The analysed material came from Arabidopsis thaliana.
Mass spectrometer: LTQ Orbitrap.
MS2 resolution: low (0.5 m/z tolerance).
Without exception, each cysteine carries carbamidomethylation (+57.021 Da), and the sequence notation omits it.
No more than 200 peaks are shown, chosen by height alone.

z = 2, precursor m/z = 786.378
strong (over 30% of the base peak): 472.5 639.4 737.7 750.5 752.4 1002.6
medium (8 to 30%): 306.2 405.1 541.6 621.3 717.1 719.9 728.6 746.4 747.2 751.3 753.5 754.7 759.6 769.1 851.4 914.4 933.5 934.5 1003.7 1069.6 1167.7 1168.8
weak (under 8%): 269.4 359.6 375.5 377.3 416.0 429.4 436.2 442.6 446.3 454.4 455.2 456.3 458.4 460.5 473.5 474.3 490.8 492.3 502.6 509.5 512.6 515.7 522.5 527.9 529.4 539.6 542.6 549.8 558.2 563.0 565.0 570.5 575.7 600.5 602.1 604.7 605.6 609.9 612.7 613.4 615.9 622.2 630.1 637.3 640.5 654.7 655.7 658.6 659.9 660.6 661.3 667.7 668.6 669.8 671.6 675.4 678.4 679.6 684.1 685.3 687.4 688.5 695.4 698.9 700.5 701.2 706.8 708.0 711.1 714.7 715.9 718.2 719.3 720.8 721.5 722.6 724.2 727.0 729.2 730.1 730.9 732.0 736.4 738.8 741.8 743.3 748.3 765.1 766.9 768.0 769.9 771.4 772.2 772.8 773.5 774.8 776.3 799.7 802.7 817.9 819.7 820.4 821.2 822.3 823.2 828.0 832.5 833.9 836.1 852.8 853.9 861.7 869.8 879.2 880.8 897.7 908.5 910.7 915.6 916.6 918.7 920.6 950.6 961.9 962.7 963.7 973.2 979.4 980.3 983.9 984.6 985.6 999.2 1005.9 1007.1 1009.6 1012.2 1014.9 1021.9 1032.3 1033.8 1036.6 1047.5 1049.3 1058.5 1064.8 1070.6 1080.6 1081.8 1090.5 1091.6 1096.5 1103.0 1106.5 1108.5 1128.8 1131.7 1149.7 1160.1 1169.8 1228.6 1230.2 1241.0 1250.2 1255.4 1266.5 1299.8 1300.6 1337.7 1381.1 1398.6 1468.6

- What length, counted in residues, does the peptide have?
  14 residues in total.

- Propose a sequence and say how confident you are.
  SM(+15.99)AVSTQVLS(+79.97)PSLR (prob. 95%)

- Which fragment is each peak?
  737.7 [prec-98^2], 472.5 [y4], 639.4 [y5], 752.4 [y6], 1002.6 [b10-98], 933.5 [b9], 1168.8 [y11-98], 1167.7 [y10], 851.4 [y7], 1069.6 [y10-98], 934.5 [b9 13C], 306.2 [b3], 621.3 [y5-18], 1003.7 [b10-98 13C], 405.1 [b4], 473.5 [y4 13C], 640.5 [y5 13C], 820.4 [b8], 1337.7 [y12], 916.6 [b9-17], 1080.6 [y9], 454.4 [y4-18], 1169.8 [y11-98 13C], 1070.6 [y10-98 13C], 1299.8 [b13-98], 492.3 [b5], 622.2 [y5-18 13C], 455.2 [y4-18 13C]

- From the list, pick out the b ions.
  b3, b4, b5, b8 and b9.

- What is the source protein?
  Kinesin-like protein KIN-14A (KIN14A, Q9LX99), residues 659 to 672.

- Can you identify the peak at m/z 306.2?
  The peak at m/z 306.2 is assigned to b3, which represents the first 3 residues (SMA), charge 1+.